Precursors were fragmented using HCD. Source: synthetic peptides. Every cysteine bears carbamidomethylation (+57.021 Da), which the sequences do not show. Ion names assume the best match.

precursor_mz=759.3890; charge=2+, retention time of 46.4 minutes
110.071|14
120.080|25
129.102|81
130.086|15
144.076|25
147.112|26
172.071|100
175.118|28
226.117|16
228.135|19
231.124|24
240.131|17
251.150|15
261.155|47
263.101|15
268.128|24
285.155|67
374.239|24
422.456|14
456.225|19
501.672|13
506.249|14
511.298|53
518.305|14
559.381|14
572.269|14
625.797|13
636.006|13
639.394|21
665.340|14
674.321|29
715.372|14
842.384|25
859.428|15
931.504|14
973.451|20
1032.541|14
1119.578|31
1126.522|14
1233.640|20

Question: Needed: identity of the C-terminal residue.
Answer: The residue is lysine (K).

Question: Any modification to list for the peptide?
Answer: Negative.

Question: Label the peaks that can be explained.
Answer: 147.112 = y1 +K | 261.155 = y2 +N | 374.239 = y3 +L | 511.298 = y4 +H | 639.394 = y5 +K | 931.504 = y7 +YE | 1032.541 = y8 +T | 1119.578 = y9 +S | 172.071 = b2 +NG | 285.155 = b3 +L | 129.102 = y1-18 | 130.086 = y1-17 | 665.340 = y11-17^2 | 268.128 = b3-17 | 1126.522 = b10-18 | 144.076 = a2 | 228.135 = int LN | 251.150 = int HL | 110.071 = imm(H)

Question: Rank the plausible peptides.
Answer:
#1 NGLNSTYEKHLNK | 99%

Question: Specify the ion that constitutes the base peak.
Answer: m/z 172.071: b2, the first 2 residues (NG), charge 1+.